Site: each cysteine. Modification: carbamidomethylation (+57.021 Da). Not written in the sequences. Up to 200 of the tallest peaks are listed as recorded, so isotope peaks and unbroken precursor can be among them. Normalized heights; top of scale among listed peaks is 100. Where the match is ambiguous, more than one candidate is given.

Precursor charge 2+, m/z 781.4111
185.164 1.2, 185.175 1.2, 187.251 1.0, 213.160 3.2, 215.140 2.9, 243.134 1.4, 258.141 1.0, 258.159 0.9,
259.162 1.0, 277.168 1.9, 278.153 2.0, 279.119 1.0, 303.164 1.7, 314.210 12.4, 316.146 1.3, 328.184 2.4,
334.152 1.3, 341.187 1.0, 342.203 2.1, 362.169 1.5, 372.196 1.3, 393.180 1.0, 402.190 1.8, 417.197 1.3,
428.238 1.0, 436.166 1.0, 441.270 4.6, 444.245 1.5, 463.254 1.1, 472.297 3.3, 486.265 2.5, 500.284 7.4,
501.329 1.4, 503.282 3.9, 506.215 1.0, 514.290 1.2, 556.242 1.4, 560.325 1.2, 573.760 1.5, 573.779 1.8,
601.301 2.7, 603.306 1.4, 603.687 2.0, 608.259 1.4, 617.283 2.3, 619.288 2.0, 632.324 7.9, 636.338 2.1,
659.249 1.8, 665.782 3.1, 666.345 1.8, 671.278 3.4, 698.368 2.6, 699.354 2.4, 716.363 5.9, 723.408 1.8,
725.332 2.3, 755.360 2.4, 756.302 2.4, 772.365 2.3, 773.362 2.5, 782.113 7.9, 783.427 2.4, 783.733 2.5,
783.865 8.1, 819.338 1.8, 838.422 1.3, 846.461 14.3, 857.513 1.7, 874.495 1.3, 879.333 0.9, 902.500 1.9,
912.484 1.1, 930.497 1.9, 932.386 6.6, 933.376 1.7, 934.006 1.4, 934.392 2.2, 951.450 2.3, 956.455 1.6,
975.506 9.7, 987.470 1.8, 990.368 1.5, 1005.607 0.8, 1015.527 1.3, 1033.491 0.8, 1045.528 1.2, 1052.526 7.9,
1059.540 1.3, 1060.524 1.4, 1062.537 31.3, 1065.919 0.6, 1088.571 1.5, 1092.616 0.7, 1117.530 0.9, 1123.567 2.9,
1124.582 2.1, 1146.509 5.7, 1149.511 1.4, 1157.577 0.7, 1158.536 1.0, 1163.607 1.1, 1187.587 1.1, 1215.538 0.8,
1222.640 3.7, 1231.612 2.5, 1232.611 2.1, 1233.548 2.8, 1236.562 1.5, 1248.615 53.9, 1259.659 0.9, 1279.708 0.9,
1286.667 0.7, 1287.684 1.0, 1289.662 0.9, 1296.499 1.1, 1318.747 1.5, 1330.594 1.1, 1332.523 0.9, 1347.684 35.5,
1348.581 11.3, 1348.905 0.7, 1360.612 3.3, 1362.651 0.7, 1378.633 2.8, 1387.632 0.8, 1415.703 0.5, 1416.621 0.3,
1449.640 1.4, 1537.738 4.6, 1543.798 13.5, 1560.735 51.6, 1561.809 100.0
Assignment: TLVWSEK(hib)EQVEK 0.90
Modifications: hydroxyisobutyrylation on K7
Calculated monoisotopic mass: 1560.8035 Da
Error: +2.6 ppm
Bond coverage: 10 of 11
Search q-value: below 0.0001
Protein: Leukotriene A-4 hydrolase (Lta4h, P24527)
Species: Mus musculus
Observed mass: 1560.808 Da
Peak annotations:
mz,ion
215.140,b2
314.210,b3
472.297,a4
500.284,b4
503.282,y4
632.324,y5
699.354,b11-H2O 2+
716.363,b6
846.461,y6
902.500,a7
912.484,b7-H2O
930.497,b7
975.506,y7
1059.540,b8
1062.537,y8
1187.587,b9
1248.615,y9
1286.667,b10
1347.684,y10
1415.703,b11
1561.809,parent

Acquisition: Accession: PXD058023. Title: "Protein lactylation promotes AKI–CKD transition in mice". Material from Mus musculus was analysed. Sample conditions: material: kidney. Proteolytic enzyme: trypsin. The spectra were recorded on timsTOF Pro. Where isotope peaks gave a fragment's charge, it was converted to its singly charged m/z.